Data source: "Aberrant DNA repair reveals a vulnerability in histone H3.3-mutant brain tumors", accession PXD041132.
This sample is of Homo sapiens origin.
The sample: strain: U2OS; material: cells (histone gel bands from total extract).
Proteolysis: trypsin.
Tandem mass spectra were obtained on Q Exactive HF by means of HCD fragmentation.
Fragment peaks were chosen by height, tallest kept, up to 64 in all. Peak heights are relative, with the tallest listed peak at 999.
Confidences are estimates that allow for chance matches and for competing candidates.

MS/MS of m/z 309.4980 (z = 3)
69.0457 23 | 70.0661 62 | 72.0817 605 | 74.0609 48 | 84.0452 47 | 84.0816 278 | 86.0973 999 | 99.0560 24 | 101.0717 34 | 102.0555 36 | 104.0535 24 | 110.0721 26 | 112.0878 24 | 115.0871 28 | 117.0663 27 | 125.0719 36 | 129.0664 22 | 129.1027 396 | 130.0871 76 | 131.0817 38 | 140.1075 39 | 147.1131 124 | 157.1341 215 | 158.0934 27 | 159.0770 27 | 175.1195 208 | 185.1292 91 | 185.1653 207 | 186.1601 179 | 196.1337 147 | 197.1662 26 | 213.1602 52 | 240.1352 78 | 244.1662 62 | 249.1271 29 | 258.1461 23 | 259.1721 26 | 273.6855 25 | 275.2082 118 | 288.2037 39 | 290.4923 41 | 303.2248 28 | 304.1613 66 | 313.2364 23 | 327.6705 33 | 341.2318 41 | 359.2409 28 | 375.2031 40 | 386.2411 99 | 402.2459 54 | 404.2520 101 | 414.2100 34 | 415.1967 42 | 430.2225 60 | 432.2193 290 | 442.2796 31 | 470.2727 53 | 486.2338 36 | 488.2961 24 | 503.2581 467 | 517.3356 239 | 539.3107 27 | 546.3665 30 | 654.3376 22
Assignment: GSKDHNIR
Assignment confidence: confident
PTMs: none
Precursor error: -0.9 ppm
Share of listed intensity explained: 28%
Protein: DNA-dependent protein kinase catalytic subunit (PRKDC, P78527)
Species: Homo sapiens
Assigned peaks: 84.0816 Imm-K-NH3 | 86.0973 Imm-L/I | 110.0721 Imm-H | 112.0878 Imm-R-NH3 | 117.0663 a2 | 158.0934 y1-NH3 | 175.1195 y1 | 288.2037 y2 | 290.4923 y7(3+) | 327.6705 y5(2+) | 402.2459 y3 | 539.3107 y4 | 654.3376 y5